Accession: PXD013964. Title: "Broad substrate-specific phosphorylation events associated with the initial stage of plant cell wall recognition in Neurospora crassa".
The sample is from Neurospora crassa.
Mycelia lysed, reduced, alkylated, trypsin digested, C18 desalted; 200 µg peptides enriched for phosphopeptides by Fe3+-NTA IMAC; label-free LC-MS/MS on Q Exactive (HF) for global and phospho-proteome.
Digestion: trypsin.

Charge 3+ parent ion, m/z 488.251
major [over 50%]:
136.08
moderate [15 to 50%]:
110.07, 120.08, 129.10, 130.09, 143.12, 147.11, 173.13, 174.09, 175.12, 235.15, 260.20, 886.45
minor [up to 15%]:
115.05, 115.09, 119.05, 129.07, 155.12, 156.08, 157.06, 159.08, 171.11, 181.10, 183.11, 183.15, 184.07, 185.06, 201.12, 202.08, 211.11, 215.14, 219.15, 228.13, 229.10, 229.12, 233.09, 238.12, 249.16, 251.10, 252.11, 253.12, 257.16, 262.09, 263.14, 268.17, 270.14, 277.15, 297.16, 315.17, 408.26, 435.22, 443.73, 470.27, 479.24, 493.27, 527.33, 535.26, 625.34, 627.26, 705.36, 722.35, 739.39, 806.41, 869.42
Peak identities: y1 (147.11); y2 (260.20); y5 (625.34); y6 (739.39); y7 (886.45); y7 2+ (443.73); y8 2+ (493.27); b2 (202.08); b3 (315.17); y1-H2O (129.10); y1-NH3 (130.09); y4-H2O (470.27); y6-NH3 (722.35); y7-NH3 (869.42); y7-NH3 2+ (435.22); b2-H2O (184.07); b2-NH3 (185.06); b3-H2O (297.16); b8-H2O 2+ (479.24); a2 (174.09); internal-SI-CO (173.13); internal-SI-H2O (183.11); internal-SI (201.12); internal-NL (228.13); internal-YV-CO (235.15); internal-IY-CO (249.16); internal-NH (252.11); internal-YV (263.14); internal-IY (277.15); imm(H) (110.07); imm(F) (120.08); imm(Y) (136.08)
Shortlist:
- NSIYVFNHNNLK (almost certain, 99%)
Mods: none | Formula: C66H99N19O19 | Calculated monoisotopic mass: 1461.7365 Da | Share of listed intensity explained: 72% | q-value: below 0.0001 | Observed mass: 1461.731 Da | Stretches of unproven order: N1-S2, H8-N10